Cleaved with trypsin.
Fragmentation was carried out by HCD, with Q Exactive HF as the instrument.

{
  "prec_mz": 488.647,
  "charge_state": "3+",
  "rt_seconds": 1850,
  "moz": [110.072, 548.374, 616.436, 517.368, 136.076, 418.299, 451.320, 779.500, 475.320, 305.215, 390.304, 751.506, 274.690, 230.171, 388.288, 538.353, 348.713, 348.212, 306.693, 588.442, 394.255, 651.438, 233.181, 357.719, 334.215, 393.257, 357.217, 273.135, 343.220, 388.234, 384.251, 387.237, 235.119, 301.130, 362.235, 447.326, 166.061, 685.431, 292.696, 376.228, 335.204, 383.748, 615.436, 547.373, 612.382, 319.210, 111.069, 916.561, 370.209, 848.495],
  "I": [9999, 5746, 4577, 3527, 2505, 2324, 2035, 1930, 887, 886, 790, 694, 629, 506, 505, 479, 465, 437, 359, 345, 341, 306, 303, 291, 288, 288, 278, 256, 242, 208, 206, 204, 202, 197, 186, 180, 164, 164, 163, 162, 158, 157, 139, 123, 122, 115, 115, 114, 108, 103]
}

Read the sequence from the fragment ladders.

Precursor (3+) at m/z 488.647: neutral mass 1462.919 Da.

For the y series, read from the C-terminus and start from water plus a proton (19.018):
y1 451.320: +432.302 = K(+304.21)
y2 548.374: +97.054 = P
y3 685.431: +137.057 = H
y4 848.495: +163.064 = Y
MH+ - last y ion: 615.43 = a stretch of undetermined residues

The b ions, taken from the N-terminus, build up from a proton (1.007):
b1 418.299: +417.292 = L/I with the terminal +304.21
b2 517.368: +99.069 = V
b3 616.436: +99.068 = V
b4 779.500: +163.064 = Y
b5 916.561: +137.061 = H
MH+ minus water minus the last b ion: 529.35 = a gap that could be K(+304.21) + P

Spectrum assigned to (tmtpro)-IVVYHPK(tmtpro) (calc. 1462.916 Da). The mass differences alone cannot distinguish L from I.

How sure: 99%
Annotated peaks: immonium H (110.072), y2 (548.374), b3 (616.436), b2 (517.368), immonium Y (136.076), b1 (418.299), y1 (451.320), b4 (779.500), tag ion (305.215), a1 (390.304), a4 (751.506), y2++ (274.690), a3 (588.442), YH-CO internal (273.135), y3++ (343.220), HP internal (235.119), YH internal (301.130), y3 (685.431), b5 (916.561), y4 (848.495)